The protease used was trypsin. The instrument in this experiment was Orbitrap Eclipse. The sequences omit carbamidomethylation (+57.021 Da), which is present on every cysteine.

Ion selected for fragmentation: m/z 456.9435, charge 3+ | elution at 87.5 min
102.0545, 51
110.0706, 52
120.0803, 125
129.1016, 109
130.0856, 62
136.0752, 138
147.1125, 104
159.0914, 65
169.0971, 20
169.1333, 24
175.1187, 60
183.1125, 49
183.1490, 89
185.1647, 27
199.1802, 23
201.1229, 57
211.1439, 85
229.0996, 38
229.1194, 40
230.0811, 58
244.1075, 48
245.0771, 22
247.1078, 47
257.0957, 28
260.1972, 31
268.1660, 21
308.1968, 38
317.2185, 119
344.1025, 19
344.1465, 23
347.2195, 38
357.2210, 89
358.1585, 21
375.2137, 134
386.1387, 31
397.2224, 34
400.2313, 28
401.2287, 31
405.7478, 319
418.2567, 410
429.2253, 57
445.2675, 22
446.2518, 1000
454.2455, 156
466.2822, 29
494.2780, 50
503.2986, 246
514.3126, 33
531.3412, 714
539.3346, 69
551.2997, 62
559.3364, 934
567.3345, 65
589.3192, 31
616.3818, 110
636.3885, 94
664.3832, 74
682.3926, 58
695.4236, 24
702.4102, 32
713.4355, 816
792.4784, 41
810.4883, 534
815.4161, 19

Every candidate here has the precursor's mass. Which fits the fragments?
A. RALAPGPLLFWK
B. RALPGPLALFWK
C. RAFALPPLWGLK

Chosen: C (RAFALPPLWGLK).

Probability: 99%
Ions assigned: immonium F (120.0803), y1-H2O+ (129.1016), y1-NH3+ (130.0856), y1+ (147.1125), immonium W (159.0914), int(LP-CO) (183.1490), int(LP) (211.1439), int(WG) (244.1075), y2+ (260.1972), int(LPP) (308.1968), y3+ (317.2185), a3+ (347.2195), y6++ (357.2210), b3+ (375.2137), int(PLW) (397.2224), y7++ (405.7478), a4+ (418.2567), b4-NH3+ (429.2253), b4+ (446.2518), int(PLWG) (454.2455), int(PPLW) (494.2780), y4+ (503.2986), a5+ (531.3412), int(PPLWG) (551.2997), b5+ (559.3364), y5+ (616.3818), int(PPLWGL) (664.3832), y6+ (713.4355), y7+ (810.4883)